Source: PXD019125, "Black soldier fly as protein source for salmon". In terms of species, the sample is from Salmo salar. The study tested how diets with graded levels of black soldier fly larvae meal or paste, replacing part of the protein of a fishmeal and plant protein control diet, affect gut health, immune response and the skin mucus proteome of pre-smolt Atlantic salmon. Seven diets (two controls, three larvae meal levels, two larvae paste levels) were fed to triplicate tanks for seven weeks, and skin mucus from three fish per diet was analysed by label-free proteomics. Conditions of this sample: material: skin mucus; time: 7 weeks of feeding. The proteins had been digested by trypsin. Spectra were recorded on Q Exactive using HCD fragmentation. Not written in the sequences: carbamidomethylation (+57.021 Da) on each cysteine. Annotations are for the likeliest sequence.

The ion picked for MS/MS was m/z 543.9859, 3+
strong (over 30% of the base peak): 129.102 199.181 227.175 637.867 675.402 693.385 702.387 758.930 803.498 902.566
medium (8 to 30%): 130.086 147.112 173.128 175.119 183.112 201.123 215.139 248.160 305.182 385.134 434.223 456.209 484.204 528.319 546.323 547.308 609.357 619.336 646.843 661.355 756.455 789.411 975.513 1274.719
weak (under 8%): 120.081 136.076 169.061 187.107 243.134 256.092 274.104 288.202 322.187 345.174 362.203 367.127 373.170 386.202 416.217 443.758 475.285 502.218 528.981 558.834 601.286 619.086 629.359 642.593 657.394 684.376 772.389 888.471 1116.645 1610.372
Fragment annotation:
147.112	y1
248.160	y2
305.182	y3
434.223	y4
547.308	y5
675.402	y6
803.498	y7
902.566	y8
558.834	y10^2
609.357	y11^2
1274.719	y12
637.867	y12^2
702.387	y13^2
758.930	y14^2
227.175	b2
129.102	y1-H2O
130.086	y1-NH3
416.217	y4-H2O
657.394	y6-H2O
629.359	y12-NH3^2
693.385	y13-H2O^2
199.181	a2
215.139	internal LE-CO
243.134	internal LE
256.092	internal GTD-H2O
274.104	internal GTD
373.170	internal GTDV
Leading candidate: ILEGTDVVKKIEGTK
Certainty: 99%
Modified residues: none
Molecular formula: C72H128N18O24
Error: +0.6 ppm
Explained intensity: 67%
Bonds covered: 13 of 14
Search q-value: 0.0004
Protein match: Peptidyl-prolyl cis-trans isomerase (PPIB, B5XGM5)
Species: Salmo salar
Precursor neutral mass: 1628.936 Da
Order not shown by the fragments: D6-V7